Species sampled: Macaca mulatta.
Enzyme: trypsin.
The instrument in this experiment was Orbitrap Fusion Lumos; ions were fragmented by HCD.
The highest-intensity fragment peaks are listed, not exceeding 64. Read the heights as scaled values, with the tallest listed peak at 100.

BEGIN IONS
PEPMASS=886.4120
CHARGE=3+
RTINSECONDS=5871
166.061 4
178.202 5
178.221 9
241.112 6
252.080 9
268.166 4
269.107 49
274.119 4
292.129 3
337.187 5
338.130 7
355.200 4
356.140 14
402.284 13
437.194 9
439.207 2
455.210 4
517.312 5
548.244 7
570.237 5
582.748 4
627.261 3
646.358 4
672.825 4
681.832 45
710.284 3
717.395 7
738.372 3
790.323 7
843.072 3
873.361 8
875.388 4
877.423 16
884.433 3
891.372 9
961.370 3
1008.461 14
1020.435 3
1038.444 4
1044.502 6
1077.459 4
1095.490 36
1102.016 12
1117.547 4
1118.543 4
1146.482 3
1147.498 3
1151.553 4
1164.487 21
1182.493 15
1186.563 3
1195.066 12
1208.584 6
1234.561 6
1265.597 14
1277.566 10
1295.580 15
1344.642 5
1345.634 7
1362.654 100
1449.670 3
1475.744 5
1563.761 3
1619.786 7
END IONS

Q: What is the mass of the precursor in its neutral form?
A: 2656.214 Da. Working: subtract the proton mass 1.00728 from the m/z, then multiply by 3.

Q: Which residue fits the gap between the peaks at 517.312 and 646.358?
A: The match is glutamate (E): gap 129.046, residue mass 129.043.

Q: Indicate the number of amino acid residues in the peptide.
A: 24 amino acid residues.

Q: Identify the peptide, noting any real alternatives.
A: MHSVN[Deamidated]GYTFGSLPGLSMC[Carbamidomethyl]AEDRVK, near certain, 99%

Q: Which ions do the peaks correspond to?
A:
* 1362.654 = y_12
* 269.107 = b_2
* 681.832 = y_12 2+
* 1095.490 = y_9
* 1164.487 = b_11-H2O
* 877.423 = y_7
* 1295.580 = b_12
* 1182.493 = b_11
* 1008.461 = y_8
* 356.140 = b_3
* 1265.597 = y_11
* 402.284 = y_3
* 1102.016 = y_20 2+
* 1195.066 = y_22 2+
* 1277.566 = b_12-H2O
* 891.372 = b_8
* 437.194 = b_4-H2O
* 873.361 = b_8-H2O
* 790.323 = b_7
* 1345.634 = y_12-NH3
* 717.395 = y_6
* 548.244 = y_9 2+
* 338.130 = b_3-H2O
* 1619.786 = y_15
* 241.112 = a_2
* 1208.584 = y_10
* 1044.502 = y_19 2+
* 570.237 = b_5
* 517.312 = y_4
* 1344.642 = y_12-H2O
* 1475.744 = y_13
* 582.748 = b_11-H2O 2+
* 268.166 = LPG internal
* 274.119 = FGS-H2O internal
* 1077.459 = b_10-H2O
* 455.210 = b_4
* 1151.553 = y_21 2+
* 672.825 = y_12-H2O 2+
* 355.200 = GSLP internal
* 1038.444 = b_9
* 646.358 = y_5
* 738.372 = y_13 2+
* 1449.670 = b_14
* 627.261 = b_6
* 1020.435 = b_9-H2O
* 292.129 = FGS internal
* 1186.563 = y_22-NH3 2+

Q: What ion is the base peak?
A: Peak at m/z 1362.654, assigned y_12: the last 12 residues (PGLSMCAEDRVK), charge 1+.

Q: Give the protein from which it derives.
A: Ceruloplasmin (CP, F7GFB4), residues 259 to 282; the same sequence is also encoded elsewhere (other genes: 1).